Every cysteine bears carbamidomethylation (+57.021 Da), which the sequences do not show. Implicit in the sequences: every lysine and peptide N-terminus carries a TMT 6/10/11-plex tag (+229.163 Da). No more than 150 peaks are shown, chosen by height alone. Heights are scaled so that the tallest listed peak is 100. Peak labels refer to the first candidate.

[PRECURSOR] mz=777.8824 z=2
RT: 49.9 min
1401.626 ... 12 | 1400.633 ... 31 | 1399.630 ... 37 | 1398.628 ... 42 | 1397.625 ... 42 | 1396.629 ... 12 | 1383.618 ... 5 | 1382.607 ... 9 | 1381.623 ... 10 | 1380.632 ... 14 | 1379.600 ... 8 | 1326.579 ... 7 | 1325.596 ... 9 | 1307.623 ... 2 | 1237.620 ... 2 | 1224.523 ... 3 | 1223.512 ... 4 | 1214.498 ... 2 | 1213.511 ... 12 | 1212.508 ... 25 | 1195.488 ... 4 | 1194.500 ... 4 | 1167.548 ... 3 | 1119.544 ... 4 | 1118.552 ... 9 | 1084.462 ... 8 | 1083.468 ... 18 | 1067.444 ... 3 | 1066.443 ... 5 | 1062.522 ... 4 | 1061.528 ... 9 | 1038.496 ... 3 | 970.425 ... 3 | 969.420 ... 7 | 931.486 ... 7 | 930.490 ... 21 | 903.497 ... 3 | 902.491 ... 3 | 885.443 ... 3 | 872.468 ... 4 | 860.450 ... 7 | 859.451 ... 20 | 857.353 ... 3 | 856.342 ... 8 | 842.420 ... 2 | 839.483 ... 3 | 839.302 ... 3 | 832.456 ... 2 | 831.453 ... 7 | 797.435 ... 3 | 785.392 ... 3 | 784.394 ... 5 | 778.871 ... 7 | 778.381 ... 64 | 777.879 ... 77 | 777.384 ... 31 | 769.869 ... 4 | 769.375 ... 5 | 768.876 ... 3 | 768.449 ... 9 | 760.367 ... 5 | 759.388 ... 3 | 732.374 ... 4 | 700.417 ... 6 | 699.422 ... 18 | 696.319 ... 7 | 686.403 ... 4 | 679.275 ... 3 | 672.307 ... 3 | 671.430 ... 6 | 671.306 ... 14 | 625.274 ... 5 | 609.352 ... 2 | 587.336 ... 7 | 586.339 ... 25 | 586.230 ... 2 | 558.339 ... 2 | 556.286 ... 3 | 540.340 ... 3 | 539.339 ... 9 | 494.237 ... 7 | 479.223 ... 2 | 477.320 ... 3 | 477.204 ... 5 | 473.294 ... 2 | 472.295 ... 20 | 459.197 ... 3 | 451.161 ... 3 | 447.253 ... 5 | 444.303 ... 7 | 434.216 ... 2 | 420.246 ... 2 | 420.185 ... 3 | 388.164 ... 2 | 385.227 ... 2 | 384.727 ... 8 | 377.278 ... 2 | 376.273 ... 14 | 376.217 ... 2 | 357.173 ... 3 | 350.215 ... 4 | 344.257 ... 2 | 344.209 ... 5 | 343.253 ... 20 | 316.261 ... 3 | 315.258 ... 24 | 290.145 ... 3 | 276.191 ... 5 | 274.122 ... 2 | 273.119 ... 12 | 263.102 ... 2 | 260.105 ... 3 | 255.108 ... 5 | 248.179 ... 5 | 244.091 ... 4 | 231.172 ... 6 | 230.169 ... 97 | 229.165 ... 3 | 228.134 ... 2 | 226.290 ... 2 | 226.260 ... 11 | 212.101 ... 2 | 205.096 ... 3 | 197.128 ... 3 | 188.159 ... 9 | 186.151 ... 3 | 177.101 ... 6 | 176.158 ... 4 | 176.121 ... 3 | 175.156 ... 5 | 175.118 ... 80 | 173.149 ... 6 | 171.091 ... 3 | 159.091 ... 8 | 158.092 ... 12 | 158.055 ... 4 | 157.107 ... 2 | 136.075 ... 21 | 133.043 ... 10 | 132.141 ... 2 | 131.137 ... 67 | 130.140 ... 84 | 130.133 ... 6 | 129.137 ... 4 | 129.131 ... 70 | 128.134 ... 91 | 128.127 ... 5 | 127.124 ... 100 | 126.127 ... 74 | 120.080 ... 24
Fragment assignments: 175.118 = y1, 290.145 = y2, 494.237 = y4, 625.274 = y5, 856.342 = y7, 969.420 = y8, 1083.468 = y9, 1212.508 = y10, 343.253 = b1, 472.295 = b2, 586.339 = b3, 699.422 = b4, 859.451 = b5, 930.490 = b6, 1061.528 = b7, 1118.552 = b8, 157.107 = y1-H2O, 158.092 = y1-NH3, 273.119 = y2-NH3, 420.185 = y3-NH3, 477.204 = y4-NH3, 1066.443 = y9-NH3, 1194.500 = y10-H2O, 1195.488 = y10-NH3, 842.420 = b5-NH3, 315.258 = a1, 444.303 = a2, 558.339 = a3, 671.430 = a4, 831.453 = a5, 902.491 = a6, 768.876 = precursor-H2O++, 769.375 = precursor-NH3++, 777.879 = precursor++, 177.101 = internal-GF-CO, 205.096 = internal-GF, 228.134 = internal-NL, 244.091 = internal-EN, 260.105 = internal-AMG, 263.102 = internal-FD, 274.122 = internal-LC, 357.173 = internal-ENL, 388.164 = internal-NLC, 451.161 = internal-MGFD, 120.080 = imm(F), 133.043 = imm(C(cam)), 230.169 = intact tag, 126.127 = reporter ion, 127.124 = reporter ion, 128.127 = reporter ion, 128.134 = reporter ion, 129.131 = reporter ion, 129.137 = reporter ion, 130.133 = reporter ion, 130.140 = reporter ion, 131.137 = reporter ion, 132.141 = reporter ion iso1, 176.121 = y1 iso1, 231.172 = intact tag iso1, 316.261 = a1 iso1, 344.257 = b1 iso1, 473.294 = b2 iso1, 587.336 = b3 iso1, 778.381 = precursor++ iso1, 832.456 = a5 iso1, 860.450 = b5 iso1, 903.497 = a6 iso1, 931.486 = b6 iso1, 970.425 = y8 iso1, 1062.522 = b7 iso1, 1067.444 = y9-NH3 iso1, 1084.462 = y9 iso1, 1213.511 = y10 iso1
Hits:
- IENLCAMGFDR [secure]
Modifications: only the fixed ones | Molecular formula: C63[13C]4H108N17[15N]O20S2 | Mass error: -2.0 ppm | Bond coverage: 10 of 10 | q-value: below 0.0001 | Measured neutral mass: 1553.750 Da

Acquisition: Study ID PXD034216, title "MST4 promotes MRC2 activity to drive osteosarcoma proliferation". The biological source of the sample is Homo sapiens. Experimental condition: strain: SaOS-2; material: osteosarcoma cells; tmt mix: MST4 overexpression and empty vector control, three replicates each. Digestion protease: trypsin. Fragmentation was carried out by HCD, with Orbitrap Fusion as the instrument.